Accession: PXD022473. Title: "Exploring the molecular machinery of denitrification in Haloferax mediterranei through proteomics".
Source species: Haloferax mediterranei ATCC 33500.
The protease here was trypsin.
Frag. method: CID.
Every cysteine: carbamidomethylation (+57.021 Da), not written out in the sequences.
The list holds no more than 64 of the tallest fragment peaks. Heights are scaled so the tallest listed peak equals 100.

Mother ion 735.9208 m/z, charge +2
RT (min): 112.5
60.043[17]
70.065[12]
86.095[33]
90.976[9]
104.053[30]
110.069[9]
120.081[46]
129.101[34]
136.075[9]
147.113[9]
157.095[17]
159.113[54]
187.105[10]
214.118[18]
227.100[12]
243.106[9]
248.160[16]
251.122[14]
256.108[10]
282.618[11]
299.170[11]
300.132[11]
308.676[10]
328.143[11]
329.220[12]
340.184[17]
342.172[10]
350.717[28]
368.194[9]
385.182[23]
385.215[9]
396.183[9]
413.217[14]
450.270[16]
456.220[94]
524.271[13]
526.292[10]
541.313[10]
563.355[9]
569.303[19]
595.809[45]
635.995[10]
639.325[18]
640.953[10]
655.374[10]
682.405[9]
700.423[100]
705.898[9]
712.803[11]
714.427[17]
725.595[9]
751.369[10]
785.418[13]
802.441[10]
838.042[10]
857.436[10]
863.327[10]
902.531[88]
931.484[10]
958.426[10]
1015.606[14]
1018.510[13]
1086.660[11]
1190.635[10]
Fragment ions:
147.113 → y1 +K
450.270 → y4 +VFG
563.355 → y5 +I
902.531 → y8 +PEL
1015.606 → y9 +L
1086.660 → y10 +A
157.095 → b1 +(carb)-L
214.118 → b2 +G
385.182 → b4 +GN
456.220 → b5 +A
569.303 → b6 +L
187.105 → y2-NH3
129.101 → a1
243.106 → int GNA
299.170 → int NAL
300.132 → int GGNA
340.184 → int LPE
70.065 → P immonium
86.095 → L/I immonium
120.081 → F immonium
Call: (carb)-LGGNALPELIVFGK (prob. 90%)
Chemical formula: C68H111N17O19
Theoretical neutral mass: 1469.8242 Da
Precursor error: +1.9 ppm
Matched intensity: 42%
Backbone bonds with an ion: 8 of 13
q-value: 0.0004
Organism: Haloferax mediterranei
Order not shown by the fragments: G3-N4, P7-L9, V11-G13